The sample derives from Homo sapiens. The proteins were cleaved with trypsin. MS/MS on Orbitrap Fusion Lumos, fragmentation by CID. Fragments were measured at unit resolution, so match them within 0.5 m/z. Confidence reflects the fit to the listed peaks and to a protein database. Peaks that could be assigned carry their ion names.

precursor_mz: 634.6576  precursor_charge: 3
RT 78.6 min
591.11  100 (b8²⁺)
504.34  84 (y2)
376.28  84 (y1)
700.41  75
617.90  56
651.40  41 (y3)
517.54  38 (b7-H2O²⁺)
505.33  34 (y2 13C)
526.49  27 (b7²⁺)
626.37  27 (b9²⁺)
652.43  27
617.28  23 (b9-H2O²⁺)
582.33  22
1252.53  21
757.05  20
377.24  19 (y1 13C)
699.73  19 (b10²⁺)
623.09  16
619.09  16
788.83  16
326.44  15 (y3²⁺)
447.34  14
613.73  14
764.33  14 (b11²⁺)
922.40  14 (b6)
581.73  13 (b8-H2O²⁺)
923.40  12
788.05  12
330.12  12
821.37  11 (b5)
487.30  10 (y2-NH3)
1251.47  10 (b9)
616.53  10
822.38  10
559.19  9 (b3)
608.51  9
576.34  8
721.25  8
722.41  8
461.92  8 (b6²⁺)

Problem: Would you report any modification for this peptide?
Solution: Yes, specifically a TMT 6/10/11-plex tag on the N-terminus, oxidation on M5 and a TMT 6/10/11-plex tag on K12.

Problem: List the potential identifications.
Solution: [TMT6plex]-SIEDM[Oxidation]TEEAFQK[TMT6plex] (secure)

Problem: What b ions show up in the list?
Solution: b3, b5, b6, b7, b8, b9, b10 and b11.

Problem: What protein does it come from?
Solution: Insulin-degrading enzyme (IDE, P14735), residues 873 to 884.

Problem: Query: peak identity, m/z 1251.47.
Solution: m/z 1251.47: b9, the first 9 residues (SIEDMTEEA), charge 1+.